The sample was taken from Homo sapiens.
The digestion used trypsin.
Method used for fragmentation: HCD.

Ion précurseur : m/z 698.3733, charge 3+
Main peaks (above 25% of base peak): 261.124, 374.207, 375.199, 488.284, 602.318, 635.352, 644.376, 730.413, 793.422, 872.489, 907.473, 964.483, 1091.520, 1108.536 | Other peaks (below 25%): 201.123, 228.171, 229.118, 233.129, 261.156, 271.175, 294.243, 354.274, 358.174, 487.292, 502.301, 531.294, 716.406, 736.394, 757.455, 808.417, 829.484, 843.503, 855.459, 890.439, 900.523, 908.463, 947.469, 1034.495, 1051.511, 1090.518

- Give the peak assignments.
  201.123 int. ID-CO | 229.118 int. ID | 233.129 int. PY-CO | 261.124 int. PY | 261.156 y2 | 271.175 b2 | 358.174 y3-NH3 | 374.207 int. PYI | 375.199 y3 | 487.292 int. PYII | 488.284 y4 | 502.301 int. KPYI | 531.294 b4 | 602.318 y12-H2O++ | 635.352 y5 | 644.376 b5 | 736.394 y6 | 757.455 b6 | 793.422 y7 | 855.459 b7-NH3 | 872.489 b7 | 890.439 y8-NH3 | 907.473 y8 | 908.463 b17-NH3++ | 947.469 y9-NH3 | 964.483 y9 | 1034.495 y10-NH3 | 1051.511 y10 | 1090.518 y11-H2O | 1091.520 y11-NH3 | 1108.536 y11

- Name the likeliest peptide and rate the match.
  (+43.01)-VKPYIIDLGSGNGTFLNNK (99%)

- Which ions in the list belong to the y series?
  y2, y3, y4, y5, y6, y7, y8, y9, y10 and y11.

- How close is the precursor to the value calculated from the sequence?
  Theoretical m/z 698.3724; mass error +1.3 ppm.

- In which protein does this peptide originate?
  Smad nuclear-interacting protein 1 (SNIP1, Q8TAD8), residues 324 to 342.